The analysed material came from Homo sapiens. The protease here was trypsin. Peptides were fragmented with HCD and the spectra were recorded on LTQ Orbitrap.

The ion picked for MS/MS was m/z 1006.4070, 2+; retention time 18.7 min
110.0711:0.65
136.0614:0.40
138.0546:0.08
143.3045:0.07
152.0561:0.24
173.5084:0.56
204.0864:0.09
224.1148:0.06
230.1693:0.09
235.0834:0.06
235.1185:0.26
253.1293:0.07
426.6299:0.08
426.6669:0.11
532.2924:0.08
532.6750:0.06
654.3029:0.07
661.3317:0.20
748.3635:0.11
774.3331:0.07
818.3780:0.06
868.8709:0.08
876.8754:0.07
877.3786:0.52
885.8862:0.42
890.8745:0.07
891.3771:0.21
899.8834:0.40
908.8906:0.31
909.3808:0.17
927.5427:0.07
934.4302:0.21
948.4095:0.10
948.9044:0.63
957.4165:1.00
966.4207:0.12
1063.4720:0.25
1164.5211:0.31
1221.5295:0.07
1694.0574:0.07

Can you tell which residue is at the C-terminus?
Proline, i.e. P.

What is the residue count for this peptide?
Peptide length = 16 residues.

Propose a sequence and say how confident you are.
(+229.16)-SSQESGEETGS(+79.97)QENHP [0.98]

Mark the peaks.
957.4165 = prec-98(2+); 110.0711 = immonium H; 899.8834 = b15-98(2+); 1164.5211 = b9; 235.1185 = y2-18; 1063.4720 = b8; 934.4302 = b7; 661.3317 = b4; 748.3635 = b5; 230.1693 = whole tag; 532.2924 = b3; 253.1293 = y2

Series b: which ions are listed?
b3, b4, b5, b7, b8 and b9.

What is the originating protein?
Secretogranin-1 (CHGB, P05060), residues 235 to 250.

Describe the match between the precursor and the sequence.
Error in ppm: -0.6 (calculated m/z 1006.4076).